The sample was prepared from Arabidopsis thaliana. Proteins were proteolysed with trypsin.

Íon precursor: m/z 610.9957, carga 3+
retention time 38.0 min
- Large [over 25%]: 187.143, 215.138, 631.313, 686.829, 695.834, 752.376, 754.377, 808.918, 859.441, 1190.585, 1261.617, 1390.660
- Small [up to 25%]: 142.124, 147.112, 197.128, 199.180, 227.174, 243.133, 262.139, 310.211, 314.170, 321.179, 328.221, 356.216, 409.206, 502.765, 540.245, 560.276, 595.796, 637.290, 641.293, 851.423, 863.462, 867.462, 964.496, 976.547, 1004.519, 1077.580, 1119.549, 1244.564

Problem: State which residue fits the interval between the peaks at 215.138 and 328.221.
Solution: Gap of 113.083 observed, consistent with residue mass 113.084 for leucine or isoleucine (L/I).

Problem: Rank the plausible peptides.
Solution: ITLLEAADHILTMFDK
Reliability: 99%

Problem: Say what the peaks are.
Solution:
- 147.112: y1
- 187.143: a2
- 197.128: b2-18
- 199.180: int LL-28
- 215.138: b2
- 227.174: int LL
- 243.133: int LE
- 262.139: y2
- 310.211: b3-18
- 314.170: int LEA
- 328.221: b3
- 356.216: int LLE
- 409.206: y3
- 502.765: y8^2
- 540.245: y4
- 560.276: y9^2
- 595.796: y10^2
- 631.313: y11^2
- 641.293: y5
- 686.829: y12-18^2
- 695.834: y12^2
- 752.376: y13^2
- 754.377: y6
- 808.918: y14^2
- 859.441: y15^2
- 867.462: y7
- 1004.519: y8
- 1077.580: b10
- 1119.549: y9
- 1190.585: y10
- 1261.617: y11
- 1390.660: y12

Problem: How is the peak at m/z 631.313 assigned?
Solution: At m/z 631.313: y11^2, corresponding to the last 11 residues (AADHILTMFDK), charge 2+.